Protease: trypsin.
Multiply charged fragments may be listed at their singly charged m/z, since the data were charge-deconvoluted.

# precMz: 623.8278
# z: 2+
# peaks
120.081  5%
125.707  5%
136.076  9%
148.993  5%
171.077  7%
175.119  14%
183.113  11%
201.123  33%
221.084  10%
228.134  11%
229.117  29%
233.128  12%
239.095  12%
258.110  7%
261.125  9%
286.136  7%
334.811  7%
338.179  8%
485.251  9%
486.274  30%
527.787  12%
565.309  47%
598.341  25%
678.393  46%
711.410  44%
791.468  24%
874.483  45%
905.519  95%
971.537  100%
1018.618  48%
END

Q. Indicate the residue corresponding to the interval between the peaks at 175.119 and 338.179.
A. Peak-to-peak difference 163.060; matches tyrosine (Y), residue mass 163.063.

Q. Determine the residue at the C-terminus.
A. Arginine, R.

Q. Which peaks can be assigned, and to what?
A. y1+ at 175.119 | y2+ at 338.179 | y3+ at 485.251 | y4+ at 598.341 | y5+ at 711.410 | y6+ at 874.483 | y7+ at 971.537 | y7++ at 486.274 | y8-H2O++ at 527.787 | b3-H2O+ at 258.110 | int(PY-CO) at 233.128 | int(PY) at 261.125 | F immonium at 120.081 | Y immonium at 136.076

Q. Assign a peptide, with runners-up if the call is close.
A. SSTPYILFYR (99%)

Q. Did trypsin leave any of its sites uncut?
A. Zero.

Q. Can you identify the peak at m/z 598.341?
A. The peak at m/z 598.341 comes from y4+, that is, the last 4 residues (LFYR), charge 1+.